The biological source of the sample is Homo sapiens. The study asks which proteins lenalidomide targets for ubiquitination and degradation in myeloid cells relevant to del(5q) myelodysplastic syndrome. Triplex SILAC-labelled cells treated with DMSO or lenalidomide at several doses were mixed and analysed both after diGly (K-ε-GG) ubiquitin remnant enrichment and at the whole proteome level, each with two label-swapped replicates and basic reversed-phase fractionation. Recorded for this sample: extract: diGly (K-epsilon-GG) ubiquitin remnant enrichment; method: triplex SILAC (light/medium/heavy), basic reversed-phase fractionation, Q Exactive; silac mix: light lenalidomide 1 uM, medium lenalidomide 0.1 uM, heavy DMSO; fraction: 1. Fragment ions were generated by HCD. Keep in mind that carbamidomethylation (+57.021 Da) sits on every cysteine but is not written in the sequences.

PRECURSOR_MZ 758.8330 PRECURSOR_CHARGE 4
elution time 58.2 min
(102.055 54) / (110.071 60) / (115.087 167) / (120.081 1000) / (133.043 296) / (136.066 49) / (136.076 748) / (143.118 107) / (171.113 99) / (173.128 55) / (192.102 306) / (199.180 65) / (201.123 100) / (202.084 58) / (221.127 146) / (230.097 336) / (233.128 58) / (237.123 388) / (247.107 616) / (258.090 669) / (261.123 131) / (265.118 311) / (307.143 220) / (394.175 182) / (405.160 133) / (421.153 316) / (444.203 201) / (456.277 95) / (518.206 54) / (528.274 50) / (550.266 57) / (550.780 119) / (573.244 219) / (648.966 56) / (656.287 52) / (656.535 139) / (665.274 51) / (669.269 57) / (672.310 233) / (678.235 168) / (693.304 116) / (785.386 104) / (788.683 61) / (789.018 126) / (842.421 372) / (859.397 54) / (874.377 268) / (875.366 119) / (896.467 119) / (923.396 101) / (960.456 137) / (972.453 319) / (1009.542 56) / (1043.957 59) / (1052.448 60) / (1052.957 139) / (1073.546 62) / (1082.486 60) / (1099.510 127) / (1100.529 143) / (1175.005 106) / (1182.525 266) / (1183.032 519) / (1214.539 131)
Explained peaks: 785.386 y6, 859.397 y14^2, 972.453 y16^2, 1052.448 y17^2, 1182.525 y19^2, 788.683 y19^3, 874.377 y21^3, 923.396 y22^3, 265.118 b2, 669.269 b5, 1043.957 y17-NH3^2, 247.107 b2-H2O, 394.175 b3-H2O, 237.123 a2, 678.235 int PCPYC, 102.055 immonium E, 110.071 immonium H, 120.081 immonium F, 133.043 immonium C(cam), 136.076 immonium Y, 789.018 y19^3 isotope, 1052.957 y17^2 isotope, 1183.032 y19^2 isotope
Best candidate: YTFPCPYCPEKN[Deamidated]FDQEGLVEHCKL
Certainty: 35%
Runners-up: YTFPCPYCPEKNFDQ[Deamidated]EGLVEHCKL (25%)
Same sequence; the site is what is uncertain.
Observed mass: 3031.303 Da